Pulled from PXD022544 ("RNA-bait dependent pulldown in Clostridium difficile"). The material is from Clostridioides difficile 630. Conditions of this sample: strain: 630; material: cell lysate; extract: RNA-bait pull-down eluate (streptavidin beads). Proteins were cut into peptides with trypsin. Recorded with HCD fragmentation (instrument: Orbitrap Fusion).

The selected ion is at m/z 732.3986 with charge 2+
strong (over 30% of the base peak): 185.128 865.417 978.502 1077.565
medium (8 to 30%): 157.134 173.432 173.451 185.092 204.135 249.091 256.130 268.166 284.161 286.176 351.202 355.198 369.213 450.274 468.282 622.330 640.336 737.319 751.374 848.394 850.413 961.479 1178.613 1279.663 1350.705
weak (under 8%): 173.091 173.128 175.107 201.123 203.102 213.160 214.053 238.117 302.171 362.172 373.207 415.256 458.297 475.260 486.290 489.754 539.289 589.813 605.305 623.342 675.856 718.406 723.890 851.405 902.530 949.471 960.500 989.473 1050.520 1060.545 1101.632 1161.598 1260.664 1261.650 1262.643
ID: IATTVLNEFRDGK 99%
Modifications: none
Elemental formula: C64H106N18O21
Theoretical neutral mass: 1462.7780 Da
Precursor error: +3.2 ppm
Protein: Ribosome biogenesis GTPase A (CD630_12580, Q18BC0)
Location: 263-275
Organism: Clostridioides difficile
Order not shown by the fragments: R10-D11, G12-K13
Annotated peaks:
mz,ion
157.134,a2
173.091,AT internal
173.128,TV-CO internal
175.107,TT-CO internal
185.092,TT-H2O internal
185.128,b2
201.123,TV internal
203.102,TT internal
204.135,y2
213.160,VL internal
268.166,b3-H2O
284.161,TTV-H2O internal
286.176,b3
302.171,TTV internal
369.213,b4-H2O
373.207,ATTV internal
415.256,TTVL internal
458.297,a5
468.282,b5-H2O
475.260,y4
486.290,b5
489.754,y8^2
539.289,y9^2
589.813,y10^2
605.305,y5-NH3
622.330,y5
640.336,y11^2
675.856,y12^2
723.890,precursor-NH3^2
751.374,y6
848.394,y7-NH3
865.417,y7
960.500,y8-H2O
961.479,y8-NH3
978.502,y8
1060.545,y9-NH3
1077.565,y9
1161.598,y10-NH3
1178.613,y10
1260.664,b11
1261.650,y11-H2O
1262.643,y11-NH3
1279.663,y11
1350.705,y12